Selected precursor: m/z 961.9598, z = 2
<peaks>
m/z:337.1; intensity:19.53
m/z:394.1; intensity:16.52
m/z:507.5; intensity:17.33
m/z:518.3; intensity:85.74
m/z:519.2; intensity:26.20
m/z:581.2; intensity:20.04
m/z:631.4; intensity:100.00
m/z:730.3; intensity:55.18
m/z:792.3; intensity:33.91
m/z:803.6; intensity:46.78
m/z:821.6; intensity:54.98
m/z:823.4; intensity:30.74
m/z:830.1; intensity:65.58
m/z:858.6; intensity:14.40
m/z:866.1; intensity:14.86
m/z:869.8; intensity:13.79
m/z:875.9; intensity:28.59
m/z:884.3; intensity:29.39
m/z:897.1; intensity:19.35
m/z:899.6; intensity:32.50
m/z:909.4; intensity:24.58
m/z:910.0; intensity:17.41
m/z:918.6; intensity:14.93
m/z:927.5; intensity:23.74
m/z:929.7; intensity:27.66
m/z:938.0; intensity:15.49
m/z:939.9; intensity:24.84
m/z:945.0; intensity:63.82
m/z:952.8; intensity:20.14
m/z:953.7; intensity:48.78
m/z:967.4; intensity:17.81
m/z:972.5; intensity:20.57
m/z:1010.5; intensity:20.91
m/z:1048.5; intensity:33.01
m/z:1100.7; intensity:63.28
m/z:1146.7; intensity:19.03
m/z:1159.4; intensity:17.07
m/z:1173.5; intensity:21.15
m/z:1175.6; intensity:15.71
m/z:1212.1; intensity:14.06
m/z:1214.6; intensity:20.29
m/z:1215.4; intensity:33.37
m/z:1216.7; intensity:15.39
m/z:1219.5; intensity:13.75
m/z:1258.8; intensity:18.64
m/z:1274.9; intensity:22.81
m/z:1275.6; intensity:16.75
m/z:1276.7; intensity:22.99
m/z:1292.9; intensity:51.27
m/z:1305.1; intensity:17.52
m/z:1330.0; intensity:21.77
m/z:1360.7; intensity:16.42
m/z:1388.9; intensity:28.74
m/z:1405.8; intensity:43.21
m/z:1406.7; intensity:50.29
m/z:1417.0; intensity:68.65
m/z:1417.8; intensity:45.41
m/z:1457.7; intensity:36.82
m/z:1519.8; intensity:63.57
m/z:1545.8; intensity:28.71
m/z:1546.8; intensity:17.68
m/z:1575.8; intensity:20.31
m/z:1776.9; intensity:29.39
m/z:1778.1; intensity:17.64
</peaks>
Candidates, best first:
1. TYIESNDQNQVINEQK (0.99)
PTMs: none | Chemical formula: C80H127N23O32 | Calculated mass: 1921.9017 Da | Precursor mass error: +1.7 ppm | Share of listed intensity explained: 47% | Cleavages seen: 12 of 15 | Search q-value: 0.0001 | Order not fixed by the main ion series: T1-Y2, S5-N6, E14-Q15
Fragment annotation: 631.4 y(5), 518.3 y(4), 1417.0 y(12), 830.1 y(14)(2+), 1519.8 b(13), 1100.7 y(9), 730.3 y(6), 1292.9 b(11), 1405.8 b(12), 1215.4 y(10), 1048.5 b(9)-17, 823.4 b(7), 1776.9 b(15), 1545.8 y(13), 519.2 y(4)+i, 972.5 y(8), 952.8 prec-18(2+), 1546.8 y(13)+i, 1778.1 b(15)+i, 507.5 b(4), 1275.6 b(11)-17, 1175.6 b(10)-18, 858.6 y(7)

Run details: Species of origin: Eubacterium limosum. The protein sample was treated with trypsin for digestion. These spectra were measured on Orbitrap Fusion. Fragment masses are of low resolution, good to about 0.5 m/z.